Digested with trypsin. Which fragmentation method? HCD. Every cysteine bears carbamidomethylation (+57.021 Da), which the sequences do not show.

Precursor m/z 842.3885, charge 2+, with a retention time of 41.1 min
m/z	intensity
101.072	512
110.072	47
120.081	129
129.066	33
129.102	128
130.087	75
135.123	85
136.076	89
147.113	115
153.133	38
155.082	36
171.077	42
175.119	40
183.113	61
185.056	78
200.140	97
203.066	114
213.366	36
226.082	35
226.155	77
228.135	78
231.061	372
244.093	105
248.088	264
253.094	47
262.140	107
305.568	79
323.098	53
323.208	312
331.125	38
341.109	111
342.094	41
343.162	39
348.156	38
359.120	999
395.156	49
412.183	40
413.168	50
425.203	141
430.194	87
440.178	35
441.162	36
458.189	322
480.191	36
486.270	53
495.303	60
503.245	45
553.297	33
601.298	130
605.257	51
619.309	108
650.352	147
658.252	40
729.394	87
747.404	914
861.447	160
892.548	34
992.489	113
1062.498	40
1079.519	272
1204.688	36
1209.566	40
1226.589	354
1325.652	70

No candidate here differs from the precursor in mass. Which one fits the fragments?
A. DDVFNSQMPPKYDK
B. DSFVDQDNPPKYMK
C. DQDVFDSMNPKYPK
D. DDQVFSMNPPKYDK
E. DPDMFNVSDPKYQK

Pick D, DDQVFSMNPPKYDK.

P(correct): 99%
Peaks accounted for: imm. Q = 101.072, imm. F = 120.081, y1-H2O = 129.102, y1-NH3 = 130.087, imm. Y = 136.076, y1 = 147.113, internal-QV-CO = 200.140, a2 = 203.066, internal-PK = 226.155, internal-QV = 228.135, b2 = 231.061, internal-DQ = 244.093, y2 = 262.140, internal-PPK = 323.208, a3 = 331.125, b3-H2O = 341.109, b3-NH3 = 342.094, internal-DQV = 343.162, b3 = 359.120, y3 = 425.203, a4 = 430.194, b4-H2O = 440.178, b4-NH3 = 441.162, b4 = 458.189, internal-FSMN = 480.191, internal-PPKY = 486.270, y4 = 553.297, internal-PPKYD = 601.298, b5 = 605.257, y5 = 650.352, y6-H2O = 729.394, y6 = 747.404, y7 = 861.447, y8 = 992.489, y9-NH3 = 1062.498, y9 = 1079.519, y10-NH3 = 1209.566, y10 = 1226.589, y11 = 1325.652